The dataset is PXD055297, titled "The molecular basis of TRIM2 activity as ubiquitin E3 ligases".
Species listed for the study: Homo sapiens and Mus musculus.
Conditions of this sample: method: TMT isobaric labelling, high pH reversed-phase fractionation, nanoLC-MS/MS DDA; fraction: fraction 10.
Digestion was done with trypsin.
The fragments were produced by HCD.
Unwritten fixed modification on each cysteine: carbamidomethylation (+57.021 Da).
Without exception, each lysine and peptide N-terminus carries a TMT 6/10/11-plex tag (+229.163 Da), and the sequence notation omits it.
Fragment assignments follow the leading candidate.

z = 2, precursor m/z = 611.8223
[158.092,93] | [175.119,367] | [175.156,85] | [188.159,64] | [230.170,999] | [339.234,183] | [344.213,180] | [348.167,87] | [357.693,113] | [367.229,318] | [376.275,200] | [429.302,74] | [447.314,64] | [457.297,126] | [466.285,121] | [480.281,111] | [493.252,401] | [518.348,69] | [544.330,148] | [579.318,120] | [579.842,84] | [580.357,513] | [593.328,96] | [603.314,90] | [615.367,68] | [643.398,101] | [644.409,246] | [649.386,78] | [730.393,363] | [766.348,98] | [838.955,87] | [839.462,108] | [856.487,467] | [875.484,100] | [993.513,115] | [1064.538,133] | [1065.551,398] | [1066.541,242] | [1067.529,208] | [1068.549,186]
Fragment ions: 175.12 (y1); 493.25 (y3); 766.35 (y6); 344.21 (b1); 457.30 (b2); 544.33 (b3); 615.37 (b4); 730.39 (b5); 158.09 (y1-17); 348.17 (y2-17); 429.30 (a2); 603.31 (precursor-17^2); 230.17 (cleaved tag)
Best hit: NLSADQW(kyn)R [0.90]
Modified residues: oxidation to kynurenine on W7
Formula: C49[13C]4H84N15[15N]O17
Theoretical neutral mass: 1221.6305 Da
Precursor error: -0.4 ppm
Intensity explained: 40%
Cleavages seen: 6 of 7
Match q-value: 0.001
Neutral mass: 1221.630 Da